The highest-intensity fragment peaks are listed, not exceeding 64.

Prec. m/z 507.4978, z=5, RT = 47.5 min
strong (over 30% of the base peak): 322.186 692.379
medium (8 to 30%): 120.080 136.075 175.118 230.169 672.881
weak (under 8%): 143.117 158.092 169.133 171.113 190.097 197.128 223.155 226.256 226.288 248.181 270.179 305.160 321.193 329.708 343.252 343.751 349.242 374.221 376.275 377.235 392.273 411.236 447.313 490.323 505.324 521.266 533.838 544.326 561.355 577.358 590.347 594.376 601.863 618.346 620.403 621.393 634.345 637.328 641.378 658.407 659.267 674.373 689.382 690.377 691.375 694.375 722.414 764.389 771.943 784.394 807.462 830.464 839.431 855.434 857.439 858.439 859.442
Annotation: {"376.275": "y1 +K(+229.16)", "447.313": "y2 +A", "561.355": "y3 +N", "658.407": "y4 +P", "329.708": "y4++", "411.236": "y5++ +Y", "343.751": "b2++ +(+229.16)-VK(+229.16)", "392.273": "b3++ +P", "505.324": "b5++ +PE", "533.838": "b6++ +G", "672.881": "b8++ +YD", "722.414": "b9++ +V", "771.943": "b10++ +V", "807.462": "b11++ +A", "544.326": "y3-NH3", "641.378": "y4-NH3", "321.193": "y4-NH3++", "136.075": "imm Y", "230.169": "whole tag"}
Candidate: (+229.16)-VK(+229.16)PPEGYDVVAVYPNAK(+229.16) (secure)
Chemical formula: C110[13C]12H192N23[15N]3O31 | Mass error: -1.4 ppm | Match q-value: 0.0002 | From protein: PDZ and LIM domain protein 4 (PDLIM4, P50479) | Position in protein: 310-326 | Species: Homo sapiens | Measured neutral mass: 2532.453 Da | Order not shown by the fragments: V1-K2, P4-E5, Y7-D8

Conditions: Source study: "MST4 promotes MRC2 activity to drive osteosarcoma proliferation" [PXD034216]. Biological source: Homo sapiens. Recorded for this sample: strain: SaOS-2; material: osteosarcoma cells; tmt mix: MST4 overexpression and empty vector control, three replicates each. Peptides were generated by digestion with trypsin. Peptides were fragmented with HCD and the spectra were recorded on Orbitrap Fusion.